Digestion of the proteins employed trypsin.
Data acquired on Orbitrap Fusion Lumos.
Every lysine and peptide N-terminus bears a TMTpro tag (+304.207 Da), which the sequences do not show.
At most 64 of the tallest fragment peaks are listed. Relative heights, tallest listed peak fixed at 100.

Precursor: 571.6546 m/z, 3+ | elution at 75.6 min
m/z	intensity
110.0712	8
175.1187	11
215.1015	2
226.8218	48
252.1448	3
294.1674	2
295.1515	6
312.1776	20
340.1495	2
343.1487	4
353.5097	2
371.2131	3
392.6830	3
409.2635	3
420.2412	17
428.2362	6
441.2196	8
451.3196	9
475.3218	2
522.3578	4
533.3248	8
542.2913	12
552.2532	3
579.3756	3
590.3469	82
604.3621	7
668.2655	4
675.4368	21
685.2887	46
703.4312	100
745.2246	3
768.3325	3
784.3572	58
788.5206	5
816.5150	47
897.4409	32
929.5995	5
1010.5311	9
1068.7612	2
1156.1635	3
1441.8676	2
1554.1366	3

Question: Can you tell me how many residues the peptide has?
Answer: Its length is 12 residues.

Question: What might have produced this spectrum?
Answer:
* DLGLLIVDEEHR (99%)

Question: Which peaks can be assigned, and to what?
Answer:
| m/z | ion |
|---|---|
| 110.0712 | immonium H |
| 175.1187 | y1 |
| 215.1015 | int VD |
| 294.1674 | y2-H2O |
| 295.1515 | y2-NH3 |
| 312.1776 | y2 |
| 343.1487 | y5²⁺ |
| 392.6830 | y6²⁺ |
| 420.2412 | b1 |
| 441.2196 | y3 |
| 533.3248 | b2 |
| 552.2532 | y4-H2O |
| 590.3469 | b3 |
| 668.2655 | y5-NH3 |
| 675.4368 | a4 |
| 685.2887 | y5 |
| 703.4312 | b4 |
| 784.3572 | y6 |
| 788.5206 | a5 |
| 816.5150 | b5 |
| 897.4409 | y7 |
| 929.5995 | b6 |
| 1010.5311 | y8 |

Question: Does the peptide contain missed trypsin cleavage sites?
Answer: No site was missed.